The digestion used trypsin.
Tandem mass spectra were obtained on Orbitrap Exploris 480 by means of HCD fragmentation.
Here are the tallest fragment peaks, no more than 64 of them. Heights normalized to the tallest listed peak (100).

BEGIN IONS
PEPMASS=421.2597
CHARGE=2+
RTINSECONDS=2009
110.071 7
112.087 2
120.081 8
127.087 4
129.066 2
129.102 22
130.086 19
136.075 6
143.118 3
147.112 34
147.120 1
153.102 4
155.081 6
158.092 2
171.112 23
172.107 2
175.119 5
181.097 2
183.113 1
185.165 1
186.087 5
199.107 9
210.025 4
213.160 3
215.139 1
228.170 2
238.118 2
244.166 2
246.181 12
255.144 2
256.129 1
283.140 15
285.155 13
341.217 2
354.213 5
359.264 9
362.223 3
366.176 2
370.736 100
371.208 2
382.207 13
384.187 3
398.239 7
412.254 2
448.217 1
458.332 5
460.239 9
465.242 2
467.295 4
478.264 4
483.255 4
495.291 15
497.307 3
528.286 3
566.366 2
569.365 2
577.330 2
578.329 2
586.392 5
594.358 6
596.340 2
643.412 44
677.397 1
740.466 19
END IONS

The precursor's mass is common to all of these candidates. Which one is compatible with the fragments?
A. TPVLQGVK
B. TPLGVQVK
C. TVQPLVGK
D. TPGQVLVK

D.

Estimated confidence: very strong, 99%
Ion assignments: 127.087 -> internal-PG-CO | 129.102 -> y(1)-H2O | 130.086 -> y(1)-NH3 | 147.112 -> y(1) | 155.081 -> internal-PG | 158.092 -> internal-GQ-CO | 171.112 -> a(2) | 181.097 -> b(2)-H2O | 185.165 -> internal-VL-CO | 186.087 -> internal-GQ | 199.107 -> b(2) | 213.160 -> internal-VL | 228.170 -> y(2)-H2O | 238.118 -> b(3)-H2O | 246.181 -> y(2) | 256.129 -> b(3) | 283.140 -> internal-PGQ | 285.155 -> internal-GQV | 341.217 -> internal-QVL | 359.264 -> y(3) | 362.223 -> y(7)-NH3++ | 366.176 -> b(4)-H2O | 370.736 -> y(7)++ | 382.207 -> internal-PGQV | 384.187 -> b(4) | 398.239 -> internal-GQVL | 412.254 -> parent-H2O++ | 458.332 -> y(4) | 465.242 -> b(5)-H2O | 483.255 -> b(5) | 495.291 -> internal-PGQVL | 569.365 -> y(5)-NH3 | 578.329 -> b(6)-H2O | 586.392 -> y(5) | 594.358 -> internal-PGQVLV | 596.340 -> b(6) | 643.412 -> y(6) | 677.397 -> b(7)-H2O | 740.466 -> y(7)